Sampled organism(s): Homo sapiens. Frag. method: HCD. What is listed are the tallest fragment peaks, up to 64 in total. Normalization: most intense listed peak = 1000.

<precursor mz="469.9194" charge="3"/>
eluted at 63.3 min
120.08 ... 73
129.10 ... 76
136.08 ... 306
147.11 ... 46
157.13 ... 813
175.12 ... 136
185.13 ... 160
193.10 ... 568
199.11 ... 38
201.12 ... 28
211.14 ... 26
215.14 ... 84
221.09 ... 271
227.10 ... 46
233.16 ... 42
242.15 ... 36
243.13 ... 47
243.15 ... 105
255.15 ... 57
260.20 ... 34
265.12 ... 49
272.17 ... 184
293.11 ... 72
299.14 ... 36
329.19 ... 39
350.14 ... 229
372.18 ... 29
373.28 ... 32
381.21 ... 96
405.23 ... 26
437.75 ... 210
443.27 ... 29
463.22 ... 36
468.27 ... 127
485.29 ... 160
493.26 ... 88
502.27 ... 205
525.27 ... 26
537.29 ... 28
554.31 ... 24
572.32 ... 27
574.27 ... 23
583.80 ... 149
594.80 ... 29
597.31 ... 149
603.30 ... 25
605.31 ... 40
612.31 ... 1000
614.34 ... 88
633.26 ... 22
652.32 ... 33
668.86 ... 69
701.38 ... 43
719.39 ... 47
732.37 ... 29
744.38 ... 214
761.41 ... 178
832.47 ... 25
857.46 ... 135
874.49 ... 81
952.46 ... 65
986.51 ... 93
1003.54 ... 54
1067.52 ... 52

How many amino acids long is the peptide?
Residue count: 12.

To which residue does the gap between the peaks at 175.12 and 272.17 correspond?
For a gap of 97.05, the match is proline (P), with residue mass 97.05.

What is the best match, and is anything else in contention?
ALGYELFEGRPR
Reliability: 0.99
Runners-up: nothing close

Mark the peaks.
612.31  y10^2
157.13  a2
193.10  int GY-CO
136.08  immonium Y
221.09  int GY
350.14  int GYE
744.38  y6-NH3
437.75  y7^2
502.27  y8^2
272.17  y2
761.41  y6
485.29  y4
185.13  b2
583.80  y9^2
597.31  y5-NH3
175.12  y1
857.46  y7-NH3
468.27  y4-NH3
243.15  y4^2
381.21  y6^2
986.51  y8-NH3
493.26  y8-H2O^2
614.34  y5
215.14  int EL-CO
874.49  y7
120.08  immonium F
293.11  int YE
668.86  y11^2
255.15  y2-NH3
1003.54  y8
265.12  int YE-CO
243.13  int EL
242.15  b3
463.22  int LGYE
603.30  y10-H2O^2

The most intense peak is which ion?
That's y10^2 at m/z 612.31, in other words the last 10 residues (GYELFEGRPR), charge 2+.

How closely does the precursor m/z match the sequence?
Error +4.1 ppm vs. calculated m/z 469.9175.

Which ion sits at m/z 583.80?
The signal at m/z 583.80 corresponds to y9^2, namely the last 9 residues (YELFEGRPR), charge 2+.

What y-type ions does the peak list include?
y1, y2, y4, y5, y6, y7, y8, y9, y10 and y11.